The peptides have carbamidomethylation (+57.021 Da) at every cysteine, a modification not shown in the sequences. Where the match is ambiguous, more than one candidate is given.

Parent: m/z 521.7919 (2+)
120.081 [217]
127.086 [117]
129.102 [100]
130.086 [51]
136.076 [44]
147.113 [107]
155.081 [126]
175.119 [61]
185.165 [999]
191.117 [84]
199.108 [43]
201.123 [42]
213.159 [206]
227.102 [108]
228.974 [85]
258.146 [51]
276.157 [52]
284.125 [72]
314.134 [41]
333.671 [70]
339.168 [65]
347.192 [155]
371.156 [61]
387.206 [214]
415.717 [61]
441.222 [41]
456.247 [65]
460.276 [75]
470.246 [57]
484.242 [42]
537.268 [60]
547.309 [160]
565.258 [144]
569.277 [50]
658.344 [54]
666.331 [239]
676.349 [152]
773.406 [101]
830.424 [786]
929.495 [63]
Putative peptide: LVGPESLAEK [99%]
PTMs: none
Bond coverage: 9 of 9
Precursor neutral mass: 1041.569 Da
Order not shown by the fragments: none
Marked peaks:
127.086: int GP-CO
129.102: y1-H2O
130.086: y1-NH3
147.113: y1
155.081: int GP
185.165: a2
199.108: int PE-CO
201.123: int SL
213.159: b2
227.102: int PE
258.146: y2-H2O
276.157: y2
284.125: int GPE
314.134: int PES
347.192: y3
371.156: int GPES
387.206: y7^2
415.717: y8^2
456.247: y9-H2O^2
460.276: y4
547.309: y5
658.344: y6-H2O
676.349: y6
773.406: y7
830.424: y8
929.495: y9

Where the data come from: The sample: organism: Metallosphaera javensis; material: whole cells; treatment: none (host monoculture). Enzyme: trypsin. Measured on Orbitrap Exploris 480 (HCD).